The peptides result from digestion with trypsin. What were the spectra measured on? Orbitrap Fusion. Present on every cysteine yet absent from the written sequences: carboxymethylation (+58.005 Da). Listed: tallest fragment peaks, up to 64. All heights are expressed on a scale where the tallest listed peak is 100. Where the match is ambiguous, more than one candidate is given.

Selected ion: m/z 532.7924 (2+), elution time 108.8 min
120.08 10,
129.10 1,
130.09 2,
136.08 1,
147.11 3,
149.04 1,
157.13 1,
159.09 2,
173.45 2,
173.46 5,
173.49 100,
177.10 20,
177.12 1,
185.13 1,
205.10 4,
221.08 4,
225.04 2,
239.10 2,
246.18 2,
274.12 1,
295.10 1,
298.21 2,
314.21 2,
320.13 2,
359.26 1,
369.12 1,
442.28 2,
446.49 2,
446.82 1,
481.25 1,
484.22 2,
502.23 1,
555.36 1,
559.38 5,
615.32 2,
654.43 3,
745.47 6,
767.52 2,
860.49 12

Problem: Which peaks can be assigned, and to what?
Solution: 147.11 (y1), 246.18 (y2), 359.26 (y3), 559.38 (y5), 745.47 (y6), 860.49 (y7), 205.10 (b2), 320.13 (b3), 129.10 (y1-H2O), 130.09 (y1-NH3), 177.10 (a2), 314.21 (int SLL), 502.23 (int DWSL), 120.08 (Imm-F), 159.09 (Imm-W)

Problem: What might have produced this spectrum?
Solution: GFDWSLLVK (0.99)

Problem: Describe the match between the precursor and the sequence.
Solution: Using the theoretical m/z of 532.7924, one obtains an error of 0.0 ppm.

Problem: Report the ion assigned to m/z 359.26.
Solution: That's y3 at m/z 359.26, in other words the last 3 residues (LVK), charge 1+.

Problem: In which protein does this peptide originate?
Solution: Beta-glucuronidase (GUSB, Q4FAT7), residues 360 to 368 (not unique: other genes encoding it, 11).